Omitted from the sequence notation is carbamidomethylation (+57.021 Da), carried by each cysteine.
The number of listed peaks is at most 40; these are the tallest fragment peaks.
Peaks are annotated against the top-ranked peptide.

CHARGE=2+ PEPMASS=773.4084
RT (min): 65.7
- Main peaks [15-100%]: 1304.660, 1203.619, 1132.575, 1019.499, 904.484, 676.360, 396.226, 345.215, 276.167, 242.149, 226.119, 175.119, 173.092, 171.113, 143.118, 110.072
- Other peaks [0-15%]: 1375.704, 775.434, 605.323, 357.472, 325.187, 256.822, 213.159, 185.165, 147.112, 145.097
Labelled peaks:
ion	m/z
y(2)	276.167
a(2)	143.118
b(2)	171.113
y(9)	1019.499
y(10)	1132.575
y(6)	676.360
y(11)	1203.619
b(5)-H2O	396.226
y(12)	1304.660
b(3)	242.149
internal AT	173.092
y(1)	175.119
y(7)	775.434
b(4)-H2O	325.187
y(5)	605.323
internal AT-CO	145.097
y(13)	1375.704
Proposed peptide: AVATALDEVALTDTR
Chance of being right: 0.99
Mods: none
Chemical formula: C65H112N18O25
Matched intensity: 76%
Backbone bonds with an ion: 10 of 14
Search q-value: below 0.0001
Measured neutral mass: 1544.802 Da

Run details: The sample material stems from Microbacterium sp. The peptides result from digestion with trypsin. These spectra were measured on Q Exactive HF.